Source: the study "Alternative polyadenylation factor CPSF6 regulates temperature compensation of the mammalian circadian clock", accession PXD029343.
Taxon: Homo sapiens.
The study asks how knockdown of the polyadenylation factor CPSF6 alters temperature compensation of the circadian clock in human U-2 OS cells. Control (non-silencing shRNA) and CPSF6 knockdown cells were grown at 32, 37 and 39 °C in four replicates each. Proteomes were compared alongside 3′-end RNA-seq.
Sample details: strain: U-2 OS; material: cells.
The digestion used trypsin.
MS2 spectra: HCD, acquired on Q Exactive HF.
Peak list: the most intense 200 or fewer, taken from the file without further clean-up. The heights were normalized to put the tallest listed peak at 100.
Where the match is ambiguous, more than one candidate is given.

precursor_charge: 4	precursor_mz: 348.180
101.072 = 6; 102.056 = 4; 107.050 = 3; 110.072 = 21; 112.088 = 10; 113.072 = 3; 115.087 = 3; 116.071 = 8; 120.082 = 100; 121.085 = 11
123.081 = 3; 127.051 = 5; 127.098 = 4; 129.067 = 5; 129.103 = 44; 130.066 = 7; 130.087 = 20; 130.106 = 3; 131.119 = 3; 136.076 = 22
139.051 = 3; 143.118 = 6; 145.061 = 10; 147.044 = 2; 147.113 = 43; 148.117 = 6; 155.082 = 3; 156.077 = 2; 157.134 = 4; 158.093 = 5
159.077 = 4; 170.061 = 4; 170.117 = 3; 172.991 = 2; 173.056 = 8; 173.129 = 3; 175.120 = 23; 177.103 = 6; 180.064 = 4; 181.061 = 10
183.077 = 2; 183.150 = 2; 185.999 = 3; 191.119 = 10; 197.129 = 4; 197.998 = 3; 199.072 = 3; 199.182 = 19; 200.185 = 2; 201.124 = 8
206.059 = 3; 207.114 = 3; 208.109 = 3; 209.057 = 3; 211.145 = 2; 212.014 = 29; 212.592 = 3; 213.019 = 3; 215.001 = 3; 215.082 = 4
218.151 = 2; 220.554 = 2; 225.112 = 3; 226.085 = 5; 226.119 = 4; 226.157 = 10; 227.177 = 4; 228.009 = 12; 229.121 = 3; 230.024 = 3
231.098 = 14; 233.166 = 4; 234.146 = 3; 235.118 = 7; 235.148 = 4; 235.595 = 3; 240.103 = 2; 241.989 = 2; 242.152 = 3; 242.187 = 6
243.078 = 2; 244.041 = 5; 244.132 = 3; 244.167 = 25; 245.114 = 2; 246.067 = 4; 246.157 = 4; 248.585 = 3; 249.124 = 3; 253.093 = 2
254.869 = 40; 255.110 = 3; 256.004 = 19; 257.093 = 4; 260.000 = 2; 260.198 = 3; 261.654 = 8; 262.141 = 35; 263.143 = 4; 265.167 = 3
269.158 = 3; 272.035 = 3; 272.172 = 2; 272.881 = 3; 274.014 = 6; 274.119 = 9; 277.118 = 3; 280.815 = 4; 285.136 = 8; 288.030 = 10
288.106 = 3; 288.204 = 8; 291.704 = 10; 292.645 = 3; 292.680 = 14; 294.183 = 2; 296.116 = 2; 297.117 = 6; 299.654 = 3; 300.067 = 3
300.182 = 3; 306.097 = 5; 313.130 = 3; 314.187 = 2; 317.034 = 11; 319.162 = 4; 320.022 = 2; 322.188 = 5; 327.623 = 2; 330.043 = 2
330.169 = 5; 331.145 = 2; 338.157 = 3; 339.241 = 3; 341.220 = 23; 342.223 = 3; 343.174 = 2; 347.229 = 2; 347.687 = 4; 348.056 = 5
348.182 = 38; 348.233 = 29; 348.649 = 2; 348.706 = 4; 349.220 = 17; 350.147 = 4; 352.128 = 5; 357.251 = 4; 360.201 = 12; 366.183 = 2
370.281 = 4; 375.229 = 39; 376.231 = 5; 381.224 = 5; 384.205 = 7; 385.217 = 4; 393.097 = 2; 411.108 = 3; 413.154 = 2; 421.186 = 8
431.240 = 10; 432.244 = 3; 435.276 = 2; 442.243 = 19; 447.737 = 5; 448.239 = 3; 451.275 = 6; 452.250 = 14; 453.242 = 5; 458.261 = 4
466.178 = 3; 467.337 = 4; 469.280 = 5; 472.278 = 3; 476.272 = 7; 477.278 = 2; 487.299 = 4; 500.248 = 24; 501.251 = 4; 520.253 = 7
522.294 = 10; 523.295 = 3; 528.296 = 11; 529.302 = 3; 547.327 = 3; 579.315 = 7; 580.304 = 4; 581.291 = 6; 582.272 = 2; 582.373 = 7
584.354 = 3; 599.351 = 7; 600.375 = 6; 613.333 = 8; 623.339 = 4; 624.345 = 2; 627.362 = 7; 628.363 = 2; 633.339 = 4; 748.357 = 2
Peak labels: 147.11 y1, 244.17 y2, 381.22 y3, 191.12 y3++, 528.30 y4, 627.36 y5, 314.19 y5++, 263.14 y9++++, 297.12 b5++, 129.10 y1-H2O, 130.09 y1-NH3, 226.16 y2-H2O, 226.09 b2-H2O, 231.10 b4-NH3++, 102.06 a1, 348.18 precursor++++, 350.15 int. PHD, 384.21 int. VFH, 421.19 int. PHDA, 520.25 int. PHDAV, 110.07 Imm-H, 120.08 Imm-F, 121.09 Imm-F 13C, 130.11 y1-H2O 13C, 148.12 y1 13C, 529.30 y4 13C, 628.36 y5 13C
ID: ENPHDAVVFHPK
Posterior probability: 98%
Calculated mass: 1388.6837 Da | Matched intensity: 29% | Bonds covered: 7 of 11 | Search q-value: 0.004 | Protein: Porphobilinogen deaminase (HMBS, P08397) | Protein positions: 117-128 | Protein's organism: Homo sapiens | Neutral mass: 1388.691 Da | Residues whose order the peaks leave open: E1-P3, H4-D5, A6-V7